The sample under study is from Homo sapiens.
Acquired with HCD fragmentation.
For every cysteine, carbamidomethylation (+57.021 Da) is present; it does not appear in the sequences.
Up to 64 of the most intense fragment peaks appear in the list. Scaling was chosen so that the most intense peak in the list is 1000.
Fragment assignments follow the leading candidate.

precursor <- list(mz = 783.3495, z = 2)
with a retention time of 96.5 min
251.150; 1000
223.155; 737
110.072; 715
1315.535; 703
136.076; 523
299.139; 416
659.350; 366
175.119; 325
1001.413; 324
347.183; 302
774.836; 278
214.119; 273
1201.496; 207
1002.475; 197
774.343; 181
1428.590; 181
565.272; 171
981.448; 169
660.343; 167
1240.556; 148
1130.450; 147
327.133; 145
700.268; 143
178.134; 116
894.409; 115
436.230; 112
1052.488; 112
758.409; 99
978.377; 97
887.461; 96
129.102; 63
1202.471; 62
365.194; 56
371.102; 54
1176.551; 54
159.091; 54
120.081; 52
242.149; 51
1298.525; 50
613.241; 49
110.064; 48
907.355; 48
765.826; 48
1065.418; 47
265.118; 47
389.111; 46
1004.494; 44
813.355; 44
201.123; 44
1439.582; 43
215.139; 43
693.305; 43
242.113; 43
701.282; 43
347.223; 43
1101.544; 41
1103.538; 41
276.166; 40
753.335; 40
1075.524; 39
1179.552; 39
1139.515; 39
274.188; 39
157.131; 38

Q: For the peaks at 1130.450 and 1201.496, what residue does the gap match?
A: Measured gap 71.046 versus residue mass 71.037: a match to alanine (A).

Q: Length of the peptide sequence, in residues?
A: The peptide has 13 residues.

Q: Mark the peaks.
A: 251.150 b2 | 223.155 a2 | 110.072 immonium H | 1315.535 y11 | 136.076 immonium Y | 175.119 y1 | 1001.413 y8 | 347.183 b3-H2O | 774.836 precursor-NH3^2 | 1201.496 y10 | 774.343 precursor-H2O^2 | 565.272 b5 | 1130.450 y9 | 700.268 y5 | 436.230 b4 | 365.194 b3 | 1298.525 y11-NH3 | 613.241 y4 | 813.355 y6 | 201.123 int(LS) | 753.335 b7

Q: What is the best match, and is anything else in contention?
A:
1. HLNAEGMLSYCDR (confidence 99%)

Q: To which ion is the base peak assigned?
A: Ion b2 is the peak at m/z 251.150: the first 2 residues (HL), charge 1+.

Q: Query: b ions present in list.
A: b2, b3, b4, b5 and b7.

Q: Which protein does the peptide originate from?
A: Lambda-crystallin homolog (CRYL1, Q9Y2S2), residues 242 to 254.